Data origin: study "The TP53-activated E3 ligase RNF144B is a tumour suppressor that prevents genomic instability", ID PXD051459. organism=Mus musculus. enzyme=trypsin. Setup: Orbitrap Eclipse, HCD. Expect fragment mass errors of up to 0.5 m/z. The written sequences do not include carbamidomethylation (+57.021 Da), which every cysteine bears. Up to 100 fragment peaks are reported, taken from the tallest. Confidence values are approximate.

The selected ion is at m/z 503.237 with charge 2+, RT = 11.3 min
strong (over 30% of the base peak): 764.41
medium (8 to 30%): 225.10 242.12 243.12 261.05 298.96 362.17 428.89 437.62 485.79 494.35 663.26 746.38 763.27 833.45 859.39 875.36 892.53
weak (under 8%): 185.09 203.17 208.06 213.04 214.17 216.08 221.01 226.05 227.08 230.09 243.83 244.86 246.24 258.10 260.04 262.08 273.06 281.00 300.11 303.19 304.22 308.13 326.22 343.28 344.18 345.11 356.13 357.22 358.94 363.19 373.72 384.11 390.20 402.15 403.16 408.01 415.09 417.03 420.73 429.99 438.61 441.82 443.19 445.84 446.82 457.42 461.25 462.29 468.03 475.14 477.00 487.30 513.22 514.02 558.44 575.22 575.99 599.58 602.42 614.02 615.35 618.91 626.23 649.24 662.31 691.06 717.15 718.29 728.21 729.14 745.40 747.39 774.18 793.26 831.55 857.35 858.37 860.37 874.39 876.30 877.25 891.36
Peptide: TASPCQDVK (90%)
Monoisotopic mass: 1004.4597 Da
Share of listed intensity explained: 17%
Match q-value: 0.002
Precursor neutral mass: 1004.459 Da
Annotated peaks: y2 at 246.24 | y6 at 746.38 | y7 at 833.45 | b3 at 260.04 | b4 at 357.22 | b8 at 859.39 | b3-18 at 242.12 | parent-18^2 at 494.35 | y6 isotope at 747.39 | b8 isotope at 860.37